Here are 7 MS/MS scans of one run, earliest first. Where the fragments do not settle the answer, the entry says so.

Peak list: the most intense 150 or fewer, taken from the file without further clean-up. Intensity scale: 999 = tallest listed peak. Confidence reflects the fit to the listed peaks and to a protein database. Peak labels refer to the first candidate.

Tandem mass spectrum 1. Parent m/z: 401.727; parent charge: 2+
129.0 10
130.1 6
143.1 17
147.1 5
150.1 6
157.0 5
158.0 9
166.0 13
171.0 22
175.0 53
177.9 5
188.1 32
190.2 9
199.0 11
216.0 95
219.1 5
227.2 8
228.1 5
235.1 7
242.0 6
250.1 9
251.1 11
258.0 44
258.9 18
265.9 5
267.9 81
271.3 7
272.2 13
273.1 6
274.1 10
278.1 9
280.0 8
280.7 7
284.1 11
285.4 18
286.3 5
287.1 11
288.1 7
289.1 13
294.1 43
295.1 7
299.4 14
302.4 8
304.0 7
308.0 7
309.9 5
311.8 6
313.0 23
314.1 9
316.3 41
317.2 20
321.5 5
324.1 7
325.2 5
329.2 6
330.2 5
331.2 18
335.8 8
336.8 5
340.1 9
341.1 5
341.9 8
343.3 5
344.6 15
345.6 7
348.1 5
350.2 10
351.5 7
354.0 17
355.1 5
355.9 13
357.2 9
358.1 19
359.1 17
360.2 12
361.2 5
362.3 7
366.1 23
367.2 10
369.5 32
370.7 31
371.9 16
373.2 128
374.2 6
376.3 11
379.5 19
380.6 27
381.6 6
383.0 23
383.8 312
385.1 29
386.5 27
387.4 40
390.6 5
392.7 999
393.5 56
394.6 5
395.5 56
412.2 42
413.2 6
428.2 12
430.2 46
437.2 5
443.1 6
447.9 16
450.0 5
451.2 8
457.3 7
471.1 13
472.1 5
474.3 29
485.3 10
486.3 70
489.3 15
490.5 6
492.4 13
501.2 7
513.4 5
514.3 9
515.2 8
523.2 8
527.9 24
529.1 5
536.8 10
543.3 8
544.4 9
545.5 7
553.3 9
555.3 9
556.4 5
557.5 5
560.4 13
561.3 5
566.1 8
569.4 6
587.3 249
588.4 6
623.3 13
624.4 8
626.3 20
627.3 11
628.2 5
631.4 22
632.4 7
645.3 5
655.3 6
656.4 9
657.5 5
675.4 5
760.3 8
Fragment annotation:
| m/z | ion |
|---|---|
| 175.0 | y1 |
| 188.1 | a2 |
| 216.0 | b2 |
| 294.1 | y5^2 |
| 373.2 | y3 |
| 374.2 | y3 isotope |
| 392.7 | precursor-18^2 |
| 412.2 | b4-18 |
| 413.2 | b4-18 isotope |
| 430.2 | b4 |
| 486.3 | y4 |
| 587.3 | y5 |
| 588.4 | y5 isotope |
Ranked matches: {"NTTIPTR": 0.70}
Measured neutral mass: 801.439 Da

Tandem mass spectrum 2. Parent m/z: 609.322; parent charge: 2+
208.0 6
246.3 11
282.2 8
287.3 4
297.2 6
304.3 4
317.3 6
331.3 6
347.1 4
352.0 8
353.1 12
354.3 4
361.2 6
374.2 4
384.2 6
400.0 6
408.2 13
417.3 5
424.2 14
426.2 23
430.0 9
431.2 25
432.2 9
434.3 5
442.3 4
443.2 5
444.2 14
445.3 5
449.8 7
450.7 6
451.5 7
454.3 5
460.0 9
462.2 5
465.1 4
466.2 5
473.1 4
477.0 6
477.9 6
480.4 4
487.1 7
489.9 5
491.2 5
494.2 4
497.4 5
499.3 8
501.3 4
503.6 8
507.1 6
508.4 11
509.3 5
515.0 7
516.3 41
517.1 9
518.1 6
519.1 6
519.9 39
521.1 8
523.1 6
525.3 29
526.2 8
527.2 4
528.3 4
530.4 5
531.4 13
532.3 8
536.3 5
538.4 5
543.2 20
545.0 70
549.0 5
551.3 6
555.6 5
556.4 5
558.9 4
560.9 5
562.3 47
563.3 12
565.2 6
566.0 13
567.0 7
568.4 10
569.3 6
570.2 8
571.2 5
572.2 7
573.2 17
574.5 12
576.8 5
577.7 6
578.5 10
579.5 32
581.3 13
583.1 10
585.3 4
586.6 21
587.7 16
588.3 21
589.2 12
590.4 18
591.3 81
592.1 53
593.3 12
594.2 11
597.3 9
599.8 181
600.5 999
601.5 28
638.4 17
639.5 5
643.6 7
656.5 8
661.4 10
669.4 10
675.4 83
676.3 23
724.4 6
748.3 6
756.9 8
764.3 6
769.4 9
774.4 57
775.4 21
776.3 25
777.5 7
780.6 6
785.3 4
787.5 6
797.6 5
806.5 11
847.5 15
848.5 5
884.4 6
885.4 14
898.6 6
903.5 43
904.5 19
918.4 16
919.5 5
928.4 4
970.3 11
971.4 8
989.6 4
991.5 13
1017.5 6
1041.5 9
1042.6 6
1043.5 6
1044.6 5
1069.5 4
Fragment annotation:
| m/z | ion |
|---|---|
| 426.2 | b4-18 |
| 431.2 | y4 |
| 432.2 | y4 isotope |
| 516.3 | y9^2 |
| 525.3 | b5-18 |
| 526.2 | b5-18 isotope |
| 543.2 | b5 |
| 545.0 | y10^2 |
| 562.3 | y5 |
| 563.3 | y5 isotope |
| 600.5 | precursor-18^2 |
| 675.4 | y6 |
| 676.3 | y6 isotope |
| 774.4 | y7 |
| 775.4 | y7 isotope |
| 903.5 | y8 |
| 904.5 | y8 isotope |
Ranked matches: {"EGKEVLMNAAR": 0.99}
Modified residues: none; Theoretical neutral mass: 1216.6234 Da; Explained intensity: 52%; Protein's organism: Acidithiobacillus caldus; Measured neutral mass: 1216.629 Da

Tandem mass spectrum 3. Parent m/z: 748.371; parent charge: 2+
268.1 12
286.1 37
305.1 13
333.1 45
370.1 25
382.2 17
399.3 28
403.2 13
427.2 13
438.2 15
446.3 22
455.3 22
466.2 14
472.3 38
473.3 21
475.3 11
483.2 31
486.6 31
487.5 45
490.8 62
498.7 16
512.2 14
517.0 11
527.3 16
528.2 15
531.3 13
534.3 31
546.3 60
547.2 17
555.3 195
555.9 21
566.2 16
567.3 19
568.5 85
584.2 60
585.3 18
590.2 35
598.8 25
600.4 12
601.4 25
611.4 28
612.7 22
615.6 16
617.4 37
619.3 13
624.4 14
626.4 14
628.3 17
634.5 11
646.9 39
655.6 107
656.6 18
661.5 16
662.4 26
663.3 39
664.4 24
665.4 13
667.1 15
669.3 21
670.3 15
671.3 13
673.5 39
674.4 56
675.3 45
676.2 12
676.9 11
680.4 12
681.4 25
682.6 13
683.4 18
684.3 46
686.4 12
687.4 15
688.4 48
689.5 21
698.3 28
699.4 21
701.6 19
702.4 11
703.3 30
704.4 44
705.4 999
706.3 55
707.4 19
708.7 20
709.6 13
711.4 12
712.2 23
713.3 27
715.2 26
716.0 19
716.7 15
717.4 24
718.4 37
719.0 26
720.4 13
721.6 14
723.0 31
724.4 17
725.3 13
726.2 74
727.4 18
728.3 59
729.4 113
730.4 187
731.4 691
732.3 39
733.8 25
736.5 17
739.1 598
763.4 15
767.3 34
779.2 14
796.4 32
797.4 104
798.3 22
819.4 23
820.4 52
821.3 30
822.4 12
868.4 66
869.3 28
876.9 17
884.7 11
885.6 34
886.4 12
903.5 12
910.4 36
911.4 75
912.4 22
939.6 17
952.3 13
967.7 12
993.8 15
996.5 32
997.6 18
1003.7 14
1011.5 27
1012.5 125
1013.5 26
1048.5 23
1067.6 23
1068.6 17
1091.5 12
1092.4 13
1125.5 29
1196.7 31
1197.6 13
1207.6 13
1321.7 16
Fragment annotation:
| m/z | ion |
|---|---|
| 555.3 | b6-18 or y9^2 |
| 611.4 | y4 |
| 729.4 | b7 |
| 739.1 | precursor-18^2 |
| 767.3 | y6 |
| 868.4 | b9-17 |
| 869.3 | b9-17 isotope |
| 885.6 | b9 |
| 886.4 | b9 isotope |
| 1048.5 | b10 |
Ranked matches: {"ASLDEGRGVYWSR": 0.95}
Modified residues: none; Theoretical neutral mass: 1494.7215 Da; Explained intensity: 17%; Protein's organism: Acidithiobacillus caldus; Measured neutral mass: 1494.727 Da

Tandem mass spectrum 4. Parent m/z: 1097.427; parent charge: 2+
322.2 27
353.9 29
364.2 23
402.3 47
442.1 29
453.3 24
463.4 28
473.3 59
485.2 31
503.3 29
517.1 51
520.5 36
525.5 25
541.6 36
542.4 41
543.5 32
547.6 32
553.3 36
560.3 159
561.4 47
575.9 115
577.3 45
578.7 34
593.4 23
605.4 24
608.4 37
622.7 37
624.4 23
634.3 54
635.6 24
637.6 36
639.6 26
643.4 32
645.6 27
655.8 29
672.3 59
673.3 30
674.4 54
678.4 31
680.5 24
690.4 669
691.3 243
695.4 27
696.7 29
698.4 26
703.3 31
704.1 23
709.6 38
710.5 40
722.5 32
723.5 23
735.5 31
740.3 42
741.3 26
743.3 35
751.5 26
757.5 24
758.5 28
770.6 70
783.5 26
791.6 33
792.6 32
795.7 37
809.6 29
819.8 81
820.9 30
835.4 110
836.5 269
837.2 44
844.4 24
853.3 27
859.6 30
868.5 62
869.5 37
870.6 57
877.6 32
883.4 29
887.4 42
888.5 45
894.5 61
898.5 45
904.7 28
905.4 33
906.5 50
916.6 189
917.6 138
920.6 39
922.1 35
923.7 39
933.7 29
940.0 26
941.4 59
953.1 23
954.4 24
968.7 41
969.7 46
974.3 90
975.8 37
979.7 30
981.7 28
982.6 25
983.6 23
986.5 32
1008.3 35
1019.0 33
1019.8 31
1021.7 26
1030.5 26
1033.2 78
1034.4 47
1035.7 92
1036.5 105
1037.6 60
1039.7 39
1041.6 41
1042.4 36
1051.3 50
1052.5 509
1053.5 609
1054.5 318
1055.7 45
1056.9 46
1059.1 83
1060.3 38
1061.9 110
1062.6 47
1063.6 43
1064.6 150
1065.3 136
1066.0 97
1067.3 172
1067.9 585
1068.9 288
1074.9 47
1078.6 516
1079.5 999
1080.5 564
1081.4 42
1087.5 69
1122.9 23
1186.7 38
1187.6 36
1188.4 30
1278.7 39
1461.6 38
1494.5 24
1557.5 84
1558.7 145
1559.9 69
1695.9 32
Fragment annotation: -
Ranked matches: unknown
Measured neutral mass: 2192.839 Da

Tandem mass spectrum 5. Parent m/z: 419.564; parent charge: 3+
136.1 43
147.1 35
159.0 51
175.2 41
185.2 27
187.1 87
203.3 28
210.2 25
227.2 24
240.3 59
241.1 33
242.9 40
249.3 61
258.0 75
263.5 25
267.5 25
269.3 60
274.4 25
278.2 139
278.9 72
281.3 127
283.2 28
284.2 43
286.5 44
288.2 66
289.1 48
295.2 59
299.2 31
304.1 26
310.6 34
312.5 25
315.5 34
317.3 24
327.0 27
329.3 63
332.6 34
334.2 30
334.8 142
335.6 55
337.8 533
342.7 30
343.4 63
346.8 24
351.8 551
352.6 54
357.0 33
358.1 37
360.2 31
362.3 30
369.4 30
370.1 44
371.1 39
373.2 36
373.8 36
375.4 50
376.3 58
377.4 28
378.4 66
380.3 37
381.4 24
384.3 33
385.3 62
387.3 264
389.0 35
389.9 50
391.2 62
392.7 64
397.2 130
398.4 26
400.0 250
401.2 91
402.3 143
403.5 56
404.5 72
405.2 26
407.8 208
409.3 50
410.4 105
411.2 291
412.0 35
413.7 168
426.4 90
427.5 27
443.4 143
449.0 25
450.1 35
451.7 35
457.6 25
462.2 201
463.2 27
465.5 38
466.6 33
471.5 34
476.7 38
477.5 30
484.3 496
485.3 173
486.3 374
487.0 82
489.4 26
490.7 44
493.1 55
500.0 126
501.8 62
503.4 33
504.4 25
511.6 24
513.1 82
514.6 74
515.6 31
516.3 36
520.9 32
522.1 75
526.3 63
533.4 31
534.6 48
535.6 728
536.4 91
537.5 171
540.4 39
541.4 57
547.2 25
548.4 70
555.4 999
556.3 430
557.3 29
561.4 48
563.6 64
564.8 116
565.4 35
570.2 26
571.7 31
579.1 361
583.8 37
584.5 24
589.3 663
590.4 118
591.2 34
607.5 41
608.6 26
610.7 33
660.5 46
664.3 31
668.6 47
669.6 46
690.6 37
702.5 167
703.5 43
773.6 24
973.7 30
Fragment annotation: -
Ranked matches: none found
Measured neutral mass: 1255.670 Da

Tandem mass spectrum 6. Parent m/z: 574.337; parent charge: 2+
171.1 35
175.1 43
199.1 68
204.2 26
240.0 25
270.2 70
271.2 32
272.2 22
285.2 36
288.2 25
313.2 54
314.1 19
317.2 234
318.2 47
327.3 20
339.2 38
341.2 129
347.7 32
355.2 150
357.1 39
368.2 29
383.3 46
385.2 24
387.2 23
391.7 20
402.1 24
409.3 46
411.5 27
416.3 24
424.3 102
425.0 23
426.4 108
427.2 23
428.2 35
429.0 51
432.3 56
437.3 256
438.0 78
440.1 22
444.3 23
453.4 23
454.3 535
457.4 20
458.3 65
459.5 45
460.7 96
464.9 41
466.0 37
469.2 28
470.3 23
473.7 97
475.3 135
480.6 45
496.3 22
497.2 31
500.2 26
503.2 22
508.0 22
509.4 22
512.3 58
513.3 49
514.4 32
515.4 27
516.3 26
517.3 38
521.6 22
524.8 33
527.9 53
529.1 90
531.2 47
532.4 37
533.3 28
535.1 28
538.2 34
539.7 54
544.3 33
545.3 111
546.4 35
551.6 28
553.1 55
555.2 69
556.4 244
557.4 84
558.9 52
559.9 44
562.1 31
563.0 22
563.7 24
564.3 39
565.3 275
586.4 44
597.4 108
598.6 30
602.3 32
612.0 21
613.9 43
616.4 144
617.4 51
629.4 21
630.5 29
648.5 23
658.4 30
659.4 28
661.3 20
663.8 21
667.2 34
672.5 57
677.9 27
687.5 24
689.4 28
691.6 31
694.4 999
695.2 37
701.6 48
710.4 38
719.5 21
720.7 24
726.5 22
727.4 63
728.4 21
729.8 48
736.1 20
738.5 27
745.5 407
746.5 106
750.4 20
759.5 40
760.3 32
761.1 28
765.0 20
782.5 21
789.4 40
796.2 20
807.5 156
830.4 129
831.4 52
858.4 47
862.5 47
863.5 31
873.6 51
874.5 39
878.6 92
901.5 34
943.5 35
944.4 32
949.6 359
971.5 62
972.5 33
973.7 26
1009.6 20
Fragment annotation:
| m/z | ion |
|---|---|
| 175.1 | y1 |
| 270.2 | b3 |
| 313.2 | a4 |
| 341.2 | b4 |
| 426.4 | a5 |
| 454.3 | b5 |
| 469.2 | y3 |
| 475.3 | y8^2 |
| 565.3 | precursor-18^2 |
| 597.4 | y4 |
| 598.6 | y4 isotope |
| 694.4 | y5 |
| 807.5 | y6 |
| 878.6 | y7 |
| 949.6 | y8 |
Ranked matches: {"VVAALPQFFR": 0.98}
Modified residues: none; Theoretical neutral mass: 1146.6550 Da; Explained intensity: 33%; Protein's organism: Acidithiobacillus caldus; Measured neutral mass: 1146.659 Da

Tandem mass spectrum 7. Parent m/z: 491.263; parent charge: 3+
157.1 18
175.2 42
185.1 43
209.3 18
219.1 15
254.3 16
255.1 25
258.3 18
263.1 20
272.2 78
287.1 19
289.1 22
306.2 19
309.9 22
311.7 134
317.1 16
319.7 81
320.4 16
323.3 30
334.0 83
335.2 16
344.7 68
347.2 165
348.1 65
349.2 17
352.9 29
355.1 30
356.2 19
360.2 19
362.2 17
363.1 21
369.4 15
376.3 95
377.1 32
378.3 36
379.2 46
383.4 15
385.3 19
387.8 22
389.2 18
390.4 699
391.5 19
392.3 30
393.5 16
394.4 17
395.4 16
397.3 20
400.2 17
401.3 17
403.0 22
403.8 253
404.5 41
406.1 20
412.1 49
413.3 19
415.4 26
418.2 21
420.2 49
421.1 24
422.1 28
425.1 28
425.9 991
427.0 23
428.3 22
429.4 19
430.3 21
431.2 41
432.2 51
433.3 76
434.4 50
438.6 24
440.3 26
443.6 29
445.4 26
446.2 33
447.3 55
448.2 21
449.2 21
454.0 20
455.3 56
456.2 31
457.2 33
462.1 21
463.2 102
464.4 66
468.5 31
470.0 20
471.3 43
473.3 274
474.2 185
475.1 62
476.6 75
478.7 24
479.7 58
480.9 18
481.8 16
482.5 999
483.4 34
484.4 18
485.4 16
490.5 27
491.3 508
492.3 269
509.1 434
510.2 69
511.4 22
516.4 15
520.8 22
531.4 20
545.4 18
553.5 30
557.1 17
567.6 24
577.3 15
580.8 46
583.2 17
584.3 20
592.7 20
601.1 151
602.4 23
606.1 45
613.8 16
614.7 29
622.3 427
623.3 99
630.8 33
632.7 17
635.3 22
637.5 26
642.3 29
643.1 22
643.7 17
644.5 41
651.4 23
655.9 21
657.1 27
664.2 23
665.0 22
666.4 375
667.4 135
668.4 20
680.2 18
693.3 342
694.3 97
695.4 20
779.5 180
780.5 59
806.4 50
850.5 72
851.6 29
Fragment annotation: -
Ranked matches: no peptide assigned
Measured neutral mass: 1470.767 Da

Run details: This one is from Acidithiobacillus caldus. Acetone-precipitated proteins dissolved in urea/thiourea, reduced with DTT, alkylated with iodoacetamide, digested with LysC then trypsin, desalted on STAGE tips; nano-LC with a 180 min gradient, Orbitrap MS/MS, positive mode, data-dependent acquisition. Sample conditions: strain: DSM 8584; genome: GCF_000175575.2; setting: axenic continuous culture, 38 °C; medium: Mackintosh basal salt medium with 5 mM potassium tetrathionate, pH 2.0. The protease here was trypsin. Fragment spectra were generated by CID and measured on LTQ Orbitrap Elite. Fragment m/z values are accurate only to about 0.5.